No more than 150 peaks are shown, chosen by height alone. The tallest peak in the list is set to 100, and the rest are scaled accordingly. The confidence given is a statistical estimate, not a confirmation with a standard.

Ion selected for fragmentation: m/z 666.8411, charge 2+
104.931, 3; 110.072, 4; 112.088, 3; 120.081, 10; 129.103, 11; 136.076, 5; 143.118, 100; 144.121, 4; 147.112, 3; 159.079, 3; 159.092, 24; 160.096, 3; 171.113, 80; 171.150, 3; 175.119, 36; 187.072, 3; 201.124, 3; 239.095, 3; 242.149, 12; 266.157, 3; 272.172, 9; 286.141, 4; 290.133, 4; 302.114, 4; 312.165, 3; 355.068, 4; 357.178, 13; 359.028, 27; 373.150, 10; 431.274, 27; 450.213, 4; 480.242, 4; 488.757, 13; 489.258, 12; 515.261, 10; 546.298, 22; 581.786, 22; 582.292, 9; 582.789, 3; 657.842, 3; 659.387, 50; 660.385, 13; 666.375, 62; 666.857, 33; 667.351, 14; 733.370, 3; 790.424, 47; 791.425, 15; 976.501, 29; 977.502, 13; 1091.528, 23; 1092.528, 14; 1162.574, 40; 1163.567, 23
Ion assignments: 175.119 y1 +R; 431.274 y3 +QK; 546.298 y4 +D; 659.387 y5 +L; 790.424 y6 +M; 976.501 y7 +W; 488.757 y7++; 1091.528 y8 +D; 1162.574 y9 +A; 581.786 y9++; 171.113 b2 +AV; 242.149 b3 +A; 357.178 b4 +D; 480.242 y7-NH3++; 143.118 a2; 657.842 precursor-H2O++; 187.072 internal-AD; 286.141 internal-VAD; 302.114 internal-DW; 373.150 internal-ADW; 112.088 immonium R-NH3; 159.092 immonium W; 144.121 a2 13C; 160.096 immonium W 13C; 489.258 y7++ 13C; 582.292 y9++ 13C; 582.789 y9++ 13C2; 660.385 y5 13C; 791.425 y6 13C; 977.502 y7 13C; 1092.528 y8 13C
Proposed sequence: AVADWMLDQKR [very high, 99%]
Formula: C58H93N17O17S
Theoretical neutral mass: 1331.6656 Da
Precursor error: +1.5 ppm
Intensity explained: 73%
Cleavages seen: 8 of 10
Order taken from the database: A1-V2, Q9-K10

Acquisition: The origin of the sample is Paracoccus denitrificans PD1222. Recorded for this sample: strain: PD1222; material: cells; time: mid-exponential phase; extract: SDS lysate, tryptic peptides (SP3). The proteins were cleaved with trypsin. Recorded on Q Exactive.